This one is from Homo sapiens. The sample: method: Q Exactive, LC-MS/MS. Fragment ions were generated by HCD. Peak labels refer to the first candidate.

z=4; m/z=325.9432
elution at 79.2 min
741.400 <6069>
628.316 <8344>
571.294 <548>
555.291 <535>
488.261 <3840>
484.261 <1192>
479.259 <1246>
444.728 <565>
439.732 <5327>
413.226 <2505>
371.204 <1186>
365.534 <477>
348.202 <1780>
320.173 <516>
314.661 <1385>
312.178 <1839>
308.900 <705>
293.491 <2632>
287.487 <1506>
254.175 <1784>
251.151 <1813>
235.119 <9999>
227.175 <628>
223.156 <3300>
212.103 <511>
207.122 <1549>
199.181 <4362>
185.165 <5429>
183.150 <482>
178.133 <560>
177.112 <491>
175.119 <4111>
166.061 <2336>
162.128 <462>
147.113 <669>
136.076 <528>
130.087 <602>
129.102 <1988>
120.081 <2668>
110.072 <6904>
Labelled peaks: H immonium = 110.072, y1 = 175.119, a2 = 185.165, internal-IL-CO = 199.181, internal-PH-CO = 207.122, internal-HI-CO = 223.156, internal-IL = 227.175, internal-PH = 235.119, internal-HI = 251.151, y8³⁺ = 293.491, y2 = 312.178, y6²⁺ = 314.661, internal-LPH = 348.202, y7²⁺ = 371.204, y3 = 413.226, y8²⁺ = 439.732, y4 = 484.261, y9²⁺ = 488.261, y5 = 571.294, y6 = 628.316, y7 = 741.400
Potential peptides:
1. VILPHIGSATHR 0.99
Mods: none
Calculated mass: 1299.7412 Da
Cleavages seen: 9 of 11